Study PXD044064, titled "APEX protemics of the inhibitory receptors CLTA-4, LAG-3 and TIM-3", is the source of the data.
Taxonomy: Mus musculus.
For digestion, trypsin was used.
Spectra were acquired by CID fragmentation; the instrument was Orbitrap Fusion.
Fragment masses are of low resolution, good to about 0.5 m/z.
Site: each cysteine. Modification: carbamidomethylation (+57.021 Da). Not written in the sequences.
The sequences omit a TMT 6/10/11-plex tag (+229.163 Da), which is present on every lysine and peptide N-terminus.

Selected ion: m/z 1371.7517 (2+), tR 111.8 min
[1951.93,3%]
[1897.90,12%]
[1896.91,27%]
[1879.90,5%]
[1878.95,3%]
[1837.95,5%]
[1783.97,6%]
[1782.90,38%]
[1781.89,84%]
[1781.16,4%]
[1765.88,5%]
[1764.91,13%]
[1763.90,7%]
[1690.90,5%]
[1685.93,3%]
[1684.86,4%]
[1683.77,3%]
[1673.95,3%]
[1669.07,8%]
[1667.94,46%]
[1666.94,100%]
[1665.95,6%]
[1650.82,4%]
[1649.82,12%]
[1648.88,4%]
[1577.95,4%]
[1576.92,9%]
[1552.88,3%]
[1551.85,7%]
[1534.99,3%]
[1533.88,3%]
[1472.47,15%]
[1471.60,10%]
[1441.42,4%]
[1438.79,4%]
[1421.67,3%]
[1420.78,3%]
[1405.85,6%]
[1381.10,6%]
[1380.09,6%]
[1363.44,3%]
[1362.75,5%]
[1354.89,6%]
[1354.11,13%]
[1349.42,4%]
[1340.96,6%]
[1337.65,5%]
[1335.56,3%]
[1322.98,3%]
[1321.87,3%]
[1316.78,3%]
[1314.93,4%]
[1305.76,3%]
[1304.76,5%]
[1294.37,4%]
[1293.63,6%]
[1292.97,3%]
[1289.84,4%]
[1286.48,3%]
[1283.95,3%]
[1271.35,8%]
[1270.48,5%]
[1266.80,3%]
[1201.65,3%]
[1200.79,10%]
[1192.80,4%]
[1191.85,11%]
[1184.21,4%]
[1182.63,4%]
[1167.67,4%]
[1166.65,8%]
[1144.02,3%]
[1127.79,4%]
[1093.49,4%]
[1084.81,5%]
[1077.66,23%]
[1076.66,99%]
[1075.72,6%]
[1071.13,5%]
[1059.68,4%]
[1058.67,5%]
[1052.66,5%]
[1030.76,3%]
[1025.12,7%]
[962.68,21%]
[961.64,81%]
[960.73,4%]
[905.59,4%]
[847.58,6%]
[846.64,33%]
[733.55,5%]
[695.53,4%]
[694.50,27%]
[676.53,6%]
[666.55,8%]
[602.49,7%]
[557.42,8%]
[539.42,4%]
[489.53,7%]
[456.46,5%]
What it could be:
1) IITHPNFNGNTLDN[Deamidated]DIMLIK: near certain, 98%
Mods: deamidation on N14 | Theoretical neutral mass: 2741.4828 Da | Precursor error: +2.2 ppm | Intensity explained: 79% | Bonds covered: 16 of 19 | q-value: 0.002 | Source protein: Trypsin (P00761) | Residues: 78-97 | Stretches of unproven order: P5-N6, G9-N10, I19-K20
Explained peaks:
- 1666.94: b13
- 1076.66: y7
- 1781.89: b14
- 961.64: y6
- 1667.94: b13+i
- 1782.90: b14+i
- 846.64: y5
- 694.50: b4
- 1896.91: b15
- 1077.66: y7+i
- 962.68: y6+i
- 1764.91: b14-NH3
- 1897.90: b15+i
- 1649.82: b13-NH3
- 1191.85: y19-H2O^2 or y8
- 1200.79: y19^2
- 1576.92: y12
- 666.55: a4
- 557.42: b3
- 1166.65: b8
- 1763.90: b14-H2O
- 602.49: y3
- 1025.12: y16^2
- 1551.85: b12
- 489.53: y2
- 847.58: y5+i
- 676.53: b4-H2O
- 1405.85: y10
- 733.55: y4
- 1052.66: b7
- 1058.67: y7-H2O
- 1304.76: y9
- 1690.90: y13
- 1879.90: b15-NH3
- 1765.88: b14-NH3+i
- 1362.75: precursor-H2O^2
- 1837.95: y14
- 456.46: b2
- 1438.79: b11
- 1650.82: b13-NH3+i
- 695.53: b4+i
- 905.59: b6
- 539.42: b3-H2O
- 1577.95: y12+i
- 1648.88: b13-H2O
- 1167.67: b8+i
- 1420.78: b11-H2O
- 1305.76: y9+i
- 1552.88: b12+i
- 1878.95: b15-H2O
- 1533.88: b12-H2O
- 1673.95: y13-NH3
- 1421.67: b11-H2O+i